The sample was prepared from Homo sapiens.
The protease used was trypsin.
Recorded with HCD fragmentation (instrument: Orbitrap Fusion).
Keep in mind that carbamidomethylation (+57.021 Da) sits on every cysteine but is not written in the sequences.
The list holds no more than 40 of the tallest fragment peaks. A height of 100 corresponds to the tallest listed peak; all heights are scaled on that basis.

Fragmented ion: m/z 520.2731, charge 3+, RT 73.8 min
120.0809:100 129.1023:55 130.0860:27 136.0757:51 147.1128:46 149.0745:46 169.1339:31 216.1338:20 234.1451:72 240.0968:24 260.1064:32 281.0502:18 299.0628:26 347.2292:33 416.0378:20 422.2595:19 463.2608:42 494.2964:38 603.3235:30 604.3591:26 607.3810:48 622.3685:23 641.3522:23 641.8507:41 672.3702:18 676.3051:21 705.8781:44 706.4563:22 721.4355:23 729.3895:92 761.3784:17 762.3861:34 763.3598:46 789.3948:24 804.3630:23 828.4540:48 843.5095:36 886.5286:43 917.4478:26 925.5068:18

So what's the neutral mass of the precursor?
That works out to 1557.797 Da: (m/z − 1.00728) × 3.

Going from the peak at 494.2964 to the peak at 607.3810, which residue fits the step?
That is a gap of 113.0846, so it matches leucine or isoleucine (L/I) (residue mass 113.0841).

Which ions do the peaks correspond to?
147.1128 y1 +K; 234.1451 y2 +S; 347.2292 y3 +L; 494.2964 y4 +F; 607.3810 y5 +L; 706.4563 y6 +V; 843.5095 y7 +H; 422.2595 y7++; 260.1064 b2 +MQ; 129.1023 y1-H2O; 130.0860 y1-NH3; 216.1338 y2-H2O; 641.3522 y11-H2O++; 705.8781 y12-NH3++; 120.0809 imm. F

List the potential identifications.
MQQEAQHVLFLSK
Confidence: almost certain
Likely co-fragmented peptide: IPVGPETLGR/2 at m/z 519.80, with 672.3702 y6; 729.3895 y7; 828.4540 y8; 925.5068 y9